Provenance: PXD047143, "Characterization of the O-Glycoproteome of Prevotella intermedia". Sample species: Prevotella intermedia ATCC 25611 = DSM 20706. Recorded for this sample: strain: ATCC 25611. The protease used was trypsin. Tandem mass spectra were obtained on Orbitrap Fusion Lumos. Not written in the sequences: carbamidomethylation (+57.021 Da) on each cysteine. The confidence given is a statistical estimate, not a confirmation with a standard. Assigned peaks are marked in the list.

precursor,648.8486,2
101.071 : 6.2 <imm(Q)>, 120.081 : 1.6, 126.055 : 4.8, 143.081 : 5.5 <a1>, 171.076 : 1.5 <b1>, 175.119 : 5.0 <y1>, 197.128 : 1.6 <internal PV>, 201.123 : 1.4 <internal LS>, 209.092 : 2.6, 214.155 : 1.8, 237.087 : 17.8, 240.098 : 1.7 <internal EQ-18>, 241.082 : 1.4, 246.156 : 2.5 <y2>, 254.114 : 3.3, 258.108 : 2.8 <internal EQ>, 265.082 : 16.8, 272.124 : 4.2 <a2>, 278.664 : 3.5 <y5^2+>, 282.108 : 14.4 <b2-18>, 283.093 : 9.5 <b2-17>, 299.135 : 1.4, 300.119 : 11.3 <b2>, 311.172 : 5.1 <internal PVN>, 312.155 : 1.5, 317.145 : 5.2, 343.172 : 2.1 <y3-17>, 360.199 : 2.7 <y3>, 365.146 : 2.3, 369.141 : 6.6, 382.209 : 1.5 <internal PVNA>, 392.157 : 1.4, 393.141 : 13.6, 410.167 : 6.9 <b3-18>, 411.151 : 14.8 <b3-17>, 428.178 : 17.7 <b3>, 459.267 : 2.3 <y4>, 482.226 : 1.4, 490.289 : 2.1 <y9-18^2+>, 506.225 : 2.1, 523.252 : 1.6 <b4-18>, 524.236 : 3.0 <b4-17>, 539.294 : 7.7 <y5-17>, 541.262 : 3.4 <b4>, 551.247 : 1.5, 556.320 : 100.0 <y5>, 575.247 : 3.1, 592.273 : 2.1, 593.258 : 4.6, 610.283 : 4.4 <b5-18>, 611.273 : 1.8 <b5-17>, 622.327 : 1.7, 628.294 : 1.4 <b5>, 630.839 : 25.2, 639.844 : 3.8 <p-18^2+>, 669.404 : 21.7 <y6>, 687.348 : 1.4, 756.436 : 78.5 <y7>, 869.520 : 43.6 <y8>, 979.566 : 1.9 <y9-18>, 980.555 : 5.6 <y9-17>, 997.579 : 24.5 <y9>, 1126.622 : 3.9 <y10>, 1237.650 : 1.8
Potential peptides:
- (ac)-QEQLSIPVNAR	about even, 40%
- (ac)-QEQISIPVNAR	about even, 40%
- something unlisted	less likely, 20%
The I/L forms fit the peaks equally well.
Precursor neutral mass: 1295.683 Da